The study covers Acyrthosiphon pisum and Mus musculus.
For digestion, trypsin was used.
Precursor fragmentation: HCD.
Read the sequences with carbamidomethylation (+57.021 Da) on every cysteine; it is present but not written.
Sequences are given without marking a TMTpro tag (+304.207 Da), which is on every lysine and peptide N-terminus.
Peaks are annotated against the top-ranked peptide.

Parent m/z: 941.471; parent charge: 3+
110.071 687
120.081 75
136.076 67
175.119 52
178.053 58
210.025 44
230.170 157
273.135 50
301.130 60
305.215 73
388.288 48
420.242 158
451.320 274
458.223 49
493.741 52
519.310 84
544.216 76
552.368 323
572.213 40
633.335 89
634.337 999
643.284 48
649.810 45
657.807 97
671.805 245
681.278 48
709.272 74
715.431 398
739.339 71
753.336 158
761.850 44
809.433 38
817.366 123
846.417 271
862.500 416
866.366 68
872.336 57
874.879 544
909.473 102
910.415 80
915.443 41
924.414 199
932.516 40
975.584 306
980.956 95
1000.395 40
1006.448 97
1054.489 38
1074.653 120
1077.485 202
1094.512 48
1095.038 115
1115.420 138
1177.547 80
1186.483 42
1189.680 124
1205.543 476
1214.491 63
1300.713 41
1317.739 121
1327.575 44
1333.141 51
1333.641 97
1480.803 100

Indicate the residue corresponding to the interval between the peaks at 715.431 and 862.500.
A residue mass of 147.068, that of phenylalanine (F), matches the observed gap of 147.069.

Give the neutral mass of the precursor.
2821.391 Da = 3 × (m/z − 1.00728).

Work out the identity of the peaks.
  634.337 b3
  110.071 imm(H)
  874.879 b12 2+
  1205.543 b8
  862.500 y4
  715.431 y3
  552.368 y2
  975.584 y5
  451.320 y1
  846.417 b5
  671.805 b9 2+
  1077.485 b7
  924.414 b13 2+
  420.242 b1
  753.336 b10 2+
  1189.680 y7
  817.366 b11 2+
  1317.739 y8
  1074.653 y6
  1095.038 y15 2+
  1480.803 y9
  1006.448 b6
  980.956 b14 2+
  519.310 b2
  1177.547 b17-H2O 2+
  544.216 internal HYQD
  120.081 imm(F)
  709.272 internal PDCAQH
  305.215 cleaved tag
  866.366 b12-NH3 2+
  136.076 imm(Y)
  301.130 internal HY
  273.135 internal HY-CO
  1300.713 y8-NH3
  572.213 internal PDCAQ
  809.433 y10 2+
  1054.489 b15 2+

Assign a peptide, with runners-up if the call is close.
1) DVDPDCAQHYQDVLFYTK: 99%

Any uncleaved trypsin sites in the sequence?
None.

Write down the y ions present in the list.
y1, y2, y3, y4, y5, y6, y7, y8, y9, y10 and y15.